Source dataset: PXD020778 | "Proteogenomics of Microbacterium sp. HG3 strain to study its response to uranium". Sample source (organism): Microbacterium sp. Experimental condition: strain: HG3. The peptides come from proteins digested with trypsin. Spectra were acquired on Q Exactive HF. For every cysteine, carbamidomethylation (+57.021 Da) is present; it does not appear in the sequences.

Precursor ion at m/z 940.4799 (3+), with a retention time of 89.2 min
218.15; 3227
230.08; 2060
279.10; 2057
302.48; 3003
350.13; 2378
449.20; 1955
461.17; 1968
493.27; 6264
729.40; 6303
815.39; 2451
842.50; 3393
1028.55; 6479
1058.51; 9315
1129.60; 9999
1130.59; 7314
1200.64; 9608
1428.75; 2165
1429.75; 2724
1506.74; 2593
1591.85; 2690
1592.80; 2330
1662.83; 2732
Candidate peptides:
- DADGKTQVSGVVAYDLATGELHVFQAK (prob. 90%)
Formula: C124H195N33O42
Monoisotopic mass: 2818.4137 Da
Precursor error: +1.5 ppm
Cleavages seen: 11 of 26
Neutral mass: 2818.418 Da
Residues whose order the peaks leave open: D1-V8, S9-V11, A13-Y14, D15-L16, G19-E20, H22-V23, F24-Q25, A26-K27
Fragment assignments: 218.15 y2, 493.27 y4, 729.40 y6, 842.50 y7, 1028.55 y9, 1129.60 y10, 1200.64 y11, 1428.75 y13, 1662.83 y15, 815.39 b8, 1058.51 b11, 279.10 internal YD, 350.13 internal AYD, 449.20 internal VAYD, 1429.75 y13 isotope